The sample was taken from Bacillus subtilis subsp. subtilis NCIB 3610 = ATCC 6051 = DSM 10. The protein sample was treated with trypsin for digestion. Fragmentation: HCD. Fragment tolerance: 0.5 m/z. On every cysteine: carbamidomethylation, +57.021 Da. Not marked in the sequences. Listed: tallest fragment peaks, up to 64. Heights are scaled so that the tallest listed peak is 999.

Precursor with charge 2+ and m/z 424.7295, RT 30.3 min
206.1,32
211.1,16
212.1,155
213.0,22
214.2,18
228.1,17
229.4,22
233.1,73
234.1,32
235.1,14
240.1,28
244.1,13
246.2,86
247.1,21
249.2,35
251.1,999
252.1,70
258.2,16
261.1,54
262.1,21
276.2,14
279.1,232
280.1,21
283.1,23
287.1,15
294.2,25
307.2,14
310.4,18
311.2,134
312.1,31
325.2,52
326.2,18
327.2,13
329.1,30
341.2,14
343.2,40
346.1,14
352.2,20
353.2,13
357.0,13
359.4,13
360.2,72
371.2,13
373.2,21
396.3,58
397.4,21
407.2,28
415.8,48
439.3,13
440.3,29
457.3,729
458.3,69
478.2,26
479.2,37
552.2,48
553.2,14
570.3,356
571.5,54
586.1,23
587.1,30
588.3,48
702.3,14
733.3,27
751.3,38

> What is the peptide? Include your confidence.
DYLPNVK
ID confidence: very high, 99%

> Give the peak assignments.
m/z 246.2: y2+
m/z 251.1: a2+
m/z 261.1: b2-H2O+
m/z 279.1: b2+
m/z 343.2: y3-NH3+
m/z 360.2: y3+
m/z 440.3: y4-NH3+
m/z 457.3: y4+
m/z 458.3: y4+ 13C
m/z 570.3: y5+
m/z 571.5: y5+ 13C

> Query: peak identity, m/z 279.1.
mz=279.1; ion=b2+; description=the first 2 residues (DY), charge 1+